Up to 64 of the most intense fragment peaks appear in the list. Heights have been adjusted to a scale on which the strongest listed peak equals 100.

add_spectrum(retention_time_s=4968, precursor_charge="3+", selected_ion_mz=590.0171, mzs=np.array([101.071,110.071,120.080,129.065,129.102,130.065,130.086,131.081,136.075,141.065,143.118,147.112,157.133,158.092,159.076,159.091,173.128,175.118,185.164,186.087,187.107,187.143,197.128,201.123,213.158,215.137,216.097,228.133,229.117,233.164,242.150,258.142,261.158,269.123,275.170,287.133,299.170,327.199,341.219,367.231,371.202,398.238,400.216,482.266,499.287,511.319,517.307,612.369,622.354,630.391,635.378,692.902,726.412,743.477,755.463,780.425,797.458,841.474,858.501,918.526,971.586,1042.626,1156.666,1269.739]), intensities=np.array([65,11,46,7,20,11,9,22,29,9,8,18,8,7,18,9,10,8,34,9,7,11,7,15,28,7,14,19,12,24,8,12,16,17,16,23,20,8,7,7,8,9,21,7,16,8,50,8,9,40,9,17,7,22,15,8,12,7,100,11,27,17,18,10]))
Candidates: {"ASQLVLNAIDILK[+114.0429]QK": "about even, 50%", "ASQLVLNAIDLLK[+114.0429]QK": "about even, 50%"}
The sequence fits with Ile and with Leu.
Measured neutral mass: 1767.029 Da
Fragment matches under the best match: {"imm Q": 101.071, "y1-H2O": 129.102, "y1-NH3": 130.086, "a2": 131.081, "b2-H2O": 141.065, "y1": 147.112, "int(NA-CO)": 158.092, "b2": 159.076, "int(LV-CO)": 185.164, "int(NA)": 186.087, "int(ID-CO)": 201.123, "int(LV)": 213.158, "int(SQ)": 216.097, "int(LN)": 228.133, "int(ID)": 229.117, "int(QL)": 242.150, "y2-NH3": 258.142, "b3-H2O": 269.123, "y2": 275.170, "b3": 287.133, "int(LNA)": 299.170, "int(VLN)": 327.199, "int(QLV)": 341.219, "int(K[+114.0429]Q)": 371.202, "int(VLNA)": 398.238, "b4": 400.216, "b5": 499.287, "y3": 517.307, "b6": 612.369, "y4": 630.391, "y10²⁺": 635.378, "b7": 726.412, "y5": 743.477, "b8-NH3": 780.425, "b8": 797.458, "y6-NH3": 841.474, "y6": 858.501, "y7": 971.586, "y8": 1042.626, "y9": 1156.666, "y10": 1269.739}

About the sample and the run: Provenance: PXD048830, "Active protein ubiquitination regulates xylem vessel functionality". The sample was taken from Arabidopsis thaliana. Experimental condition: material: seedling; treatment: dexamethasone (DEX); dose: 10 uM; time: 6 h; medium: Murashige and Skoog medium; extract: ubiquitin remnant (K-ε-GG) peptide immunoprecipitation. The protease here was trypsin. Fragmentation: HCD; instrument: Q Exactive Plus.